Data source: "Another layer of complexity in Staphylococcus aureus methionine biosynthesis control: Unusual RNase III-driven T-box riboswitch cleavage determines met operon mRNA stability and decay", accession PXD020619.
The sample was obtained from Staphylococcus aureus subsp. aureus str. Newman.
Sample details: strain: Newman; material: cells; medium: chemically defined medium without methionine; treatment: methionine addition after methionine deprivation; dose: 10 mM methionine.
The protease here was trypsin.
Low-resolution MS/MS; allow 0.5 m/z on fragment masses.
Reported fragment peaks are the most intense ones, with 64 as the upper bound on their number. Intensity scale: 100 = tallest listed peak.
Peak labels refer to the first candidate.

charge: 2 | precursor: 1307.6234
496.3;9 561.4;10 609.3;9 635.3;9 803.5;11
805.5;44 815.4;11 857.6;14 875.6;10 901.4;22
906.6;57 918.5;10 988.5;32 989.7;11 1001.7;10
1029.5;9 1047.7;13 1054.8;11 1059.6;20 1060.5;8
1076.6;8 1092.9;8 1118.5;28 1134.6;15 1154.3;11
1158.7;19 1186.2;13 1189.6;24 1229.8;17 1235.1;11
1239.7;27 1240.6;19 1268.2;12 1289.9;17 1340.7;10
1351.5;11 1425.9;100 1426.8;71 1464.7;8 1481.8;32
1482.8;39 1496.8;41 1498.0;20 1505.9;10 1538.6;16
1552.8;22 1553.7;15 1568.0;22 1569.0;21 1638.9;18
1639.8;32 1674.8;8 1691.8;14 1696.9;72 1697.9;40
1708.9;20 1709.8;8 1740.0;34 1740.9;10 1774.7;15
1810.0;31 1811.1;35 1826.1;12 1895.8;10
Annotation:
* 496.3 = y4
* 609.3 = y5 +I
* 906.6 = y8 +TPV
* 1239.7 = y10 +WF
* 1481.8 = y13 +GGQ
* 1552.8 = y14 +A
* 1639.8 = y15 +S
* 1696.9 = y16 +G
* 1810.0 = y17 +I
* 918.5 = b9
* 1708.9 = b17
* 1464.7 = y13-NH3
* 1691.8 = b17-NH3
* 805.5 = b8 or y7
* 1240.6 = y10 13C
* 1553.7 = y14 13C
* 1697.9 = y16 13C
* 1709.8 = b17 13C
* 1811.1 = y17 13C
Sequence: GATC(+57.02)TISNIGSAGGQWFTPVINHPE (prob. 0.90)
Monoisotopic mass: 2613.2282 Da
Error: +1.6 ppm
Intensity explained: 37%
Residues whose order the peaks leave open: G1-N8, G13-Q15, W16-F17, T18-V20, N22-E25